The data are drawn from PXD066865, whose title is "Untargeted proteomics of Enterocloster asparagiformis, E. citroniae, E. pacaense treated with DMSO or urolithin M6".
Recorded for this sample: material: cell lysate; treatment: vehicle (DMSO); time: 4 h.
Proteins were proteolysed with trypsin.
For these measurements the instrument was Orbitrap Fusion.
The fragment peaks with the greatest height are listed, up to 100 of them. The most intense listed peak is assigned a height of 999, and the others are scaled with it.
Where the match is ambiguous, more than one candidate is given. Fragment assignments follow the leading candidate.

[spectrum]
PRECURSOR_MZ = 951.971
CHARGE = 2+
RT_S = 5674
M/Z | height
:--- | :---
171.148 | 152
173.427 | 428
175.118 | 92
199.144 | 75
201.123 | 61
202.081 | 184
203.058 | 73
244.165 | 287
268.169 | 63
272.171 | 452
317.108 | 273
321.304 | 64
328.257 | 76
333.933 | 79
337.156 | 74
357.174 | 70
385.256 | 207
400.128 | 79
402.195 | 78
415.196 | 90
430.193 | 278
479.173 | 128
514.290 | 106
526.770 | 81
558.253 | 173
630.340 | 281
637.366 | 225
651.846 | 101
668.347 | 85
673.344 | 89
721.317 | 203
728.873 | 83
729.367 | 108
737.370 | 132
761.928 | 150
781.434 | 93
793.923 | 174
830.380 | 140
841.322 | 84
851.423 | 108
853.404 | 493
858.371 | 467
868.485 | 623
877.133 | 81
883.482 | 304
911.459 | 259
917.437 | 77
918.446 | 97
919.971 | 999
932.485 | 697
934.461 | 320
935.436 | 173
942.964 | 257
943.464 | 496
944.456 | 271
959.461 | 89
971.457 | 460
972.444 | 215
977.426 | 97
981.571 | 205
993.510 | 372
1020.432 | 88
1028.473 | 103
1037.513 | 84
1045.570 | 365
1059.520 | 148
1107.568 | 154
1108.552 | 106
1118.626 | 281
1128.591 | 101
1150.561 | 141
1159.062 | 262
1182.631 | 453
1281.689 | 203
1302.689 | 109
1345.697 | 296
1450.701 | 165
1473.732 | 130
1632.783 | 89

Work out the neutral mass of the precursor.
From (m/z − 1.00728) × 2 we get 1901.927 Da.

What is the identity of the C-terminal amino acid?
R (arginine).

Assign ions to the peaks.
y1 at 175.12, y2 at 272.17, y3 at 385.26, y4 at 514.29, y8 at 932.49, y9 at 1045.57, y10 at 1182.63, y11 at 1345.70, y11++ at 673.34, y12 at 1473.73, y12++ at 737.37, y13++ at 793.92, y14++ at 851.42, b2 at 202.08, b3 at 317.11, b4 at 430.19, b5 at 558.25, b6 at 721.32, b7 at 858.37, b8 at 971.46, b9 at 1028.47, y8-CH4SO at 868.49, y9-CH4SO at 981.57, y10-CH4SO at 1118.63, y11-CH4SO at 1281.69, y12-NH3++ at 728.87, a4 at 402.20, a7 at 830.38, precursor-CH4SO++ at 919.97, precursor-H2O++ at 942.96, precursor-NH3++ at 943.46, int. DIQ at 357.17

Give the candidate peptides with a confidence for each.
NSDIQYHIGTM(+15.99)IEIPR (firm, 99%)

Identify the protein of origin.
Pyruvate, phosphate dikinase (ppdK, A0A3E2VQK9, Enterocloster citroniae), residues 735 to 750 (other genes whose proteins hold it: 2).

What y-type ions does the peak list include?
y1, y2, y3, y4, y8, y9, y10, y11, y12, y13 and y14.

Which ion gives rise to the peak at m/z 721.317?
Peak at m/z 721.317, assigned b6: the first 6 residues (NSDIQY), charge 1+.

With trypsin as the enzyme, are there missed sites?
There are none.